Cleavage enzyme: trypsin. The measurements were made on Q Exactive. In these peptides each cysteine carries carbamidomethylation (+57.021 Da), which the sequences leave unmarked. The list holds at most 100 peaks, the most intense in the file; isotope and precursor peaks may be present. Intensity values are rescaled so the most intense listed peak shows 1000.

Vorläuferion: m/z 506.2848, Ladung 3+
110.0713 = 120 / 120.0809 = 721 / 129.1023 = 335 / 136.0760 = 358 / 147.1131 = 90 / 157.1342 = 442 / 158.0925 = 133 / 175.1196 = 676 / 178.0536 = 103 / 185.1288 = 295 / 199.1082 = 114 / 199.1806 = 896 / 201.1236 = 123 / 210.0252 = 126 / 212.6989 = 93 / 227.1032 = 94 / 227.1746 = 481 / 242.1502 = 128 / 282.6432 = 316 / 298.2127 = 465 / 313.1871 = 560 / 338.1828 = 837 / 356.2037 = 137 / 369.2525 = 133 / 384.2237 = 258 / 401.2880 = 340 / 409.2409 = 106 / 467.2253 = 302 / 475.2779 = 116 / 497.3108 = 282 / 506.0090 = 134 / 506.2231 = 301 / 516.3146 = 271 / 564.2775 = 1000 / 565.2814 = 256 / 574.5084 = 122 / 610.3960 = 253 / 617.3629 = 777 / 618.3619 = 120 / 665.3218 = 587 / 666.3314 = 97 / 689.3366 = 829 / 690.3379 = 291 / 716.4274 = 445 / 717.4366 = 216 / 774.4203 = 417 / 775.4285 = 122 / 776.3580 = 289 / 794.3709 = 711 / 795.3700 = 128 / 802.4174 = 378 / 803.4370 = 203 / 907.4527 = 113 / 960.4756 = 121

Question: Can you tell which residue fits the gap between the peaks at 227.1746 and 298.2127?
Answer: The separation is 71.0381, consistent with alanine (A) at residue mass 71.0371.

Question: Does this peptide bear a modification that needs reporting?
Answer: No.

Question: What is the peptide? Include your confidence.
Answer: LLALQAIETPEYR
Estimated confidence: confident, 99%

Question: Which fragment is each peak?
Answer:
* 136.08 = immonium Y
* 157.13 = internal LA-CO
* 158.09 = y1-NH3
* 175.12 = y1
* 185.13 = internal LA
* 199.11 = internal TP
* 199.18 = a2
* 227.10 = internal PE
* 227.17 = b2
* 242.15 = internal LQ
* 282.64 = y4²⁺
* 298.21 = b3
* 313.19 = internal ALQ
* 338.18 = y2
* 384.22 = internal ALQA
* 467.23 = y3
* 564.28 = y4
* 565.28 = y4+i
* 610.40 = b6
* 665.32 = y5
* 666.33 = y5+i
* 776.36 = y6-H2O
* 794.37 = y6
* 795.37 = y6+i
* 907.45 = y7
* 960.48 = y8-H2O